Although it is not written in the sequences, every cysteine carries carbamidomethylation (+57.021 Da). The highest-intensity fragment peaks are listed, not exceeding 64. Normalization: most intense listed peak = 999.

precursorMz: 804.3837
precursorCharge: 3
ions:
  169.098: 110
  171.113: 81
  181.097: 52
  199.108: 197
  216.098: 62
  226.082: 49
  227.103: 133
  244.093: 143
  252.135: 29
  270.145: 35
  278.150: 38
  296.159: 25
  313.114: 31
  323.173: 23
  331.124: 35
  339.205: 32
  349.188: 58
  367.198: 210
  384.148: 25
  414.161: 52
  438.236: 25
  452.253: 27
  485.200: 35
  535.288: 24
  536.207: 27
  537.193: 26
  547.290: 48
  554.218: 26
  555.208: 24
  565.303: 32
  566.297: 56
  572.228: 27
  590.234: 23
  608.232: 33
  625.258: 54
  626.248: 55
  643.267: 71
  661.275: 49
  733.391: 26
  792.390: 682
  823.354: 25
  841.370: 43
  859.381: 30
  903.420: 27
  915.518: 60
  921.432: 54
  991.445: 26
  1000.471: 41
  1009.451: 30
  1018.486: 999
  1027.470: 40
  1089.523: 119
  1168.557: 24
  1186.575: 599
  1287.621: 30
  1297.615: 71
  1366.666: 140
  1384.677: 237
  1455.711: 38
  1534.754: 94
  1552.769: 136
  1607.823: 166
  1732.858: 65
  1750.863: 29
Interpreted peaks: y4 at 452.253, y5 at 566.297, y7 at 792.390, y8 at 921.432, y9 at 1018.486, y10 at 1089.523, y11 at 1186.575, y12 at 1287.621, y13 at 1384.677, y14 at 1455.711, y15 at 1552.769, y17 at 1750.863, b2 at 244.093, b3 at 331.124, b7 at 661.275, b9 at 859.381, b11 at 1027.470, y8-H2O at 903.420, y9-H2O at 1000.471, y11-H2O at 1168.557, y13-H2O at 1366.666, y15-H2O at 1534.754, y17-H2O at 1732.858, b2-H2O at 226.082, b3-H2O at 313.114, b4-H2O at 414.161, b5-H2O at 485.200, b6-H2O at 572.228, b7-H2O at 643.267, b9-H2O at 841.370, b11-H2O at 1009.451, a2 at 216.098, int AP at 169.098, int PT-CO at 171.113, int PT-H2O at 181.097, int PT at 199.108, int PE at 227.103, int APT-H2O at 252.135, int APT at 270.145, int PTP-H2O at 278.150, int PTP at 296.159, int APTP at 367.198, int PAPTPA at 535.288
Proposed peptide: NESTASAPTPAPTPAPEPENTGFK
P(correct): 0.99
Not ruled out: none close
Mods: none | Formula: C104H159N27O39 | Mass error: +0.2 ppm | Explained intensity: 85% | Bonds covered: 14 of 23 | From protein: Acetyltransferase component of pyruvate dehydrogenase complex (SMACR_09047, A0A8S8ZK53) | Residues: 142-165 | Protein's organism: Sordaria macrospora | Residues whose order the peaks leave open: N1-E2, T4-A7, P8-T9, P18-E19, T21-K24

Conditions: The sample originates from Sordaria macrospora. Mycelium ground in liquid nitrogen, lysed, SDS-denatured; biotinylated proteins enriched on Strep-Tactin Sepharose, short SDS-PAGE, in-gel trypsin digest, C18 StageTips; nanoLC C18 50 cm, Q Exactive HF, HCD, label-free quantification (MaxQuant). Recorded for this sample: material: mycelium; medium: Sordaria Westergaard's medium with 50 nM biotin and 40 mg/L arginine; time: 4 days growth; treatment: biotin boost 10 µM, 30 min; extract: biotin affinity purification (Strep-Tactin). The protein sample was treated with trypsin for digestion. Spectrometer: Q Exactive HF. Charge deconvolution was applied to those fragments whose charge was readable.